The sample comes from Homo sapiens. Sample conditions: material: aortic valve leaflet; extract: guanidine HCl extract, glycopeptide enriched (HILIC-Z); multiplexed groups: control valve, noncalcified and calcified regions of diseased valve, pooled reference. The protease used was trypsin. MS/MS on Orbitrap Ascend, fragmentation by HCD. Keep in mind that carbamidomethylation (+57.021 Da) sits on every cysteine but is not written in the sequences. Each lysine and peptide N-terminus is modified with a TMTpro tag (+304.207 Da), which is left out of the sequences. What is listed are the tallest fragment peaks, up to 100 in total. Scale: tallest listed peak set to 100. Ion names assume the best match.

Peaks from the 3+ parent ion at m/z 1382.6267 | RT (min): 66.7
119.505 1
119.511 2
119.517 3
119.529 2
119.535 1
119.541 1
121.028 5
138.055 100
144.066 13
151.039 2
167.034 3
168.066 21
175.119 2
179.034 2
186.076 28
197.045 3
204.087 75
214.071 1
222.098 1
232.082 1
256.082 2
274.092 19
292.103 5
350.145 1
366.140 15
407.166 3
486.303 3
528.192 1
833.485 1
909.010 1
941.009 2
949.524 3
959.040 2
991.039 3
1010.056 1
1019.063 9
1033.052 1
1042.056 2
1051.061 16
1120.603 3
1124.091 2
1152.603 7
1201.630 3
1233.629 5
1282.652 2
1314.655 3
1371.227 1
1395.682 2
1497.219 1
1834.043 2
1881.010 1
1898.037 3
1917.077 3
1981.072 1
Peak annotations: 175.119 [y1], 486.303 [y4], 833.485 [y7], 1152.603 [b8], 1282.652 [b9-17], 138.055 [HexNAc fragment oxonium], 144.066 [HexNAc fragment oxonium], 168.066 [HexNAc-2H2O oxonium], 186.076 [HexNAc-H2O oxonium], 204.087 [HexNAc oxonium], 274.092 [NeuAc-H2O oxonium], 292.103 [NeuAc oxonium], 366.140 [HexHexNAc oxonium], 528.192 [Hex2HexNAc oxonium], 949.524 [Y0^2+], 1051.061 [Y1^2+], 1124.091 [Y1+Fuc^2+], 1233.629 [Y3^2+], 1314.655 [Y4^2+], 1395.682 [Y5^2+], 1898.037 [Y0]
Candidates, best first:
* M[Oxidation]IENGSLSFLPTLR with an N-glycan of about 2247 Da, composition not settled, taking the precursor as the M+1 isotope peak (90%)